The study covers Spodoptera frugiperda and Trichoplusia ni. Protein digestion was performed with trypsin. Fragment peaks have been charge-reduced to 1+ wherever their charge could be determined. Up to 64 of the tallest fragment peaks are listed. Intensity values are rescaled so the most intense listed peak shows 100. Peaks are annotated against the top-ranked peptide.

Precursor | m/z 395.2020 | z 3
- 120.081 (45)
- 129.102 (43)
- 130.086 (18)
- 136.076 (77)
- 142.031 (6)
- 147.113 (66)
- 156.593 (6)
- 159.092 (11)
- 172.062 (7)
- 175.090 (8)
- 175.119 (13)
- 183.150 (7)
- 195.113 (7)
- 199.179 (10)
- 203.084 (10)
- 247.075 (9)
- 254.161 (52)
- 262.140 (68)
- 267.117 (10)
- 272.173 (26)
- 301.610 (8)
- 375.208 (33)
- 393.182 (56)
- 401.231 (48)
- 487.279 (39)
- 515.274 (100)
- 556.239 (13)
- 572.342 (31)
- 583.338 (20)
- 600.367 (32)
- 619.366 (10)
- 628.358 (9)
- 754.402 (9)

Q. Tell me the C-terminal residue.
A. K, that is, lysine.

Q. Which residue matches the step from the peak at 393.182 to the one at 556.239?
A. Gap: 163.057 | Match: tyrosine (Y) | Residue mass: 163.063

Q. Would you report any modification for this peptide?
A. No, none to report.

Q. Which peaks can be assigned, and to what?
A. y1 +K at 147.113, y2 +D at 262.140, y3 +M at 393.182, y4 +Y at 556.239, b2 +RP at 254.161, b3 +F at 401.231, b4 +N at 515.274, b5 +L at 628.358, y1-H2O at 129.102, y1-NH3 at 130.086, a4 at 487.279, a5 at 600.367, int(MD) at 247.075, Imm-F at 120.081, Imm-Y at 136.076

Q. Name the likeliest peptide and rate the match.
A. {"RPFNLYMDK": "very strong"}

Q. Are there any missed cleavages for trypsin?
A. Count: 0.

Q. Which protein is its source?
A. Large ribosomal subunit protein mL38 (LOC113497271, A0A7E5VW88, Trichoplusia ni), residues 324 to 332.

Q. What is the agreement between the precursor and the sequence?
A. The calculated m/z equals 395.2025; accordingly, the error equals -1.2 ppm.